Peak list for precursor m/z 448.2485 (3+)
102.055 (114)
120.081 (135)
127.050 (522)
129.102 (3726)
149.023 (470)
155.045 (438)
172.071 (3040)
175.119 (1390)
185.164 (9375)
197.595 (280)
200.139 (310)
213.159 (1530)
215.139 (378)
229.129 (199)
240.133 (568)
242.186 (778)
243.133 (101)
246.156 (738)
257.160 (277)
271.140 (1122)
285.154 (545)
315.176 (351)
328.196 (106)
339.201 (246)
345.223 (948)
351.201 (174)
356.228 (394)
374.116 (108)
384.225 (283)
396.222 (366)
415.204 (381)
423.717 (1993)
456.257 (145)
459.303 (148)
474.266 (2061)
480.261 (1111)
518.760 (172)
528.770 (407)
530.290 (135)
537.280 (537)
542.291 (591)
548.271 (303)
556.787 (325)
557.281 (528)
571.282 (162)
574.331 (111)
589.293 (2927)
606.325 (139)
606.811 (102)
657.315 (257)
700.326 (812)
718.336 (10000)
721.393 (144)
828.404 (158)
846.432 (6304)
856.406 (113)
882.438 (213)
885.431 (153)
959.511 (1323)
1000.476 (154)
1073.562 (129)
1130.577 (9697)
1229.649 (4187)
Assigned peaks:
| m/z | ion |
|---|---|
| 175.119 | y1 +R |
| 246.156 | y2 +A |
| 345.223 | y3 +V |
| 474.266 | y4 +E |
| 589.293 | y5 +D |
| 718.336 | y6 +E |
| 846.432 | y7 +K |
| 423.717 | y7^2+ |
| 959.511 | y8 +L |
| 480.261 | y8^2+ |
| 1073.562 | y9 +N |
| 537.280 | y9^2+ |
| 1130.577 | y10 +G |
| 1229.649 | y11 +V |
| 213.159 | b2 +LV |
| 384.225 | b4 +GN |
| 229.129 | y2-NH3 |
| 328.196 | y3-NH3 |
| 456.257 | y4-H2O |
| 571.282 | y5-H2O |
| 700.326 | y6-H2O |
| 415.204 | y7-NH3^2+ |
| 528.770 | y9-NH3^2+ |
| 556.787 | y10-H2O^2+ |
| 557.281 | y10-NH3^2+ |
| 606.325 | y11-H2O^2+ |
| 606.811 | y11-NH3^2+ |
| 185.164 | a2 |
| 242.186 | a3 |
| 356.228 | a4 |
| 172.071 | internal GN |
| 271.140 | internal VGN |
| 285.154 | internal GNL |
| 374.116 | internal EDE |
| 102.055 | imm. E |
Call: LVGNLKEDEVAR - 0.99
Modified residues: none; Elemental formula: C57H99N17O20; Calculated mass: 1341.7252 Da; Cleavages seen: 11 of 11; Termini: one end was not made by the enzyme; Stretches of unproven order: none

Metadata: Species of origin: Sordaria macrospora. Experimental condition: strain: R19027 (wild type); genotype: wild type; genome: PRJNA391581; material: mycelium; time: 7 days; medium: BMM liquid medium; method: trypsin digestion, pH 8. The enzyme used for digestion was trypsin.